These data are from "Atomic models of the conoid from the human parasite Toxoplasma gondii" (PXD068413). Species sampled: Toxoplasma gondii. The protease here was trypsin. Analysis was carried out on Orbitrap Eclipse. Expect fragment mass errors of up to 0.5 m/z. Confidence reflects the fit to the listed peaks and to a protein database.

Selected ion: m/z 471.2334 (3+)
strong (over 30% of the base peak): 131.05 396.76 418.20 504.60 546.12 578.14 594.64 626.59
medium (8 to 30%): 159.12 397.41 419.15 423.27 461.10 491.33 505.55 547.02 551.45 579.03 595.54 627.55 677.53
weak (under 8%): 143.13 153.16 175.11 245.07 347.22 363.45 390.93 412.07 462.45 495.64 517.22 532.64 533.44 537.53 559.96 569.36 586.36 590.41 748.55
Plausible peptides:
1. M(ox)QASTEASVSTRK (0.90)
Modified residues: oxidation on M1
Formula: C55H98N18O23S
Theoretical neutral mass: 1410.6773 Da
Error: +0.8 ppm
Species: Toxoplasma gondii
Precursor neutral mass: 1410.678 Da
What each peak is:
* 491.33 = y4
* 590.41 = y5 +V
* 677.53 = y6 +S
* 748.55 = y7 +A
* 533.44 = y10++ +STE
* 347.22 = b3 +M(ox)QA
* 461.10 = b9++
* 504.60 = b10++ +S
* 559.96 = y11-H2O++
* 517.22 = b5-H2O